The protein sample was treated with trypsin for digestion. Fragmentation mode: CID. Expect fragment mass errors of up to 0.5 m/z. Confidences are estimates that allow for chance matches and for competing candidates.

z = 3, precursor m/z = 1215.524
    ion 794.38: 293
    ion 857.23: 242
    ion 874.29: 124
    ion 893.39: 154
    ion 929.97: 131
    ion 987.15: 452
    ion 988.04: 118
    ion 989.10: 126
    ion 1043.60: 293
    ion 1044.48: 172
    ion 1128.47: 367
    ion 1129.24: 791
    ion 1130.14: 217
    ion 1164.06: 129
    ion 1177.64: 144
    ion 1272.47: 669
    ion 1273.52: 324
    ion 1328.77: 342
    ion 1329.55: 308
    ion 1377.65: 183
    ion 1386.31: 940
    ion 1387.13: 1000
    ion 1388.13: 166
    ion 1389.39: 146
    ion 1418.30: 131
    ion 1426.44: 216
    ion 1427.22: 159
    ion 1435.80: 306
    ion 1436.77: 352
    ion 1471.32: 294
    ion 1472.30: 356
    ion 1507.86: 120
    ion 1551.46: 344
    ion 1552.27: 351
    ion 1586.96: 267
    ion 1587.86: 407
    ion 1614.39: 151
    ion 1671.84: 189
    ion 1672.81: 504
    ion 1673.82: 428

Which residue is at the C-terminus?
R, arginine.

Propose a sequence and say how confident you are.
NGEGDAC(+57.02)AVDIDGDGILNERDNC(+57.02)QYVYNVDQR
Confidence: almost certain
Other candidates: none in contention

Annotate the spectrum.
ion	m/z
y6	794.38
b9-NH3	857.23
b9	874.29
y7	893.39
y14++	929.97
y15++	987.15
y16++	1043.60
y18++	1128.47
y21++	1272.47
y22++	1328.77
y23++	1386.31
b14	1389.39
b26++	1426.44
y24++	1435.80
y25++	1471.32
b27++	1507.86
y26++	1551.46
y27++	1586.96
b29++	1614.39
b30++	1671.84
y29++ or b17	1672.81

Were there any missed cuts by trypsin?
Missed after R20; count 1.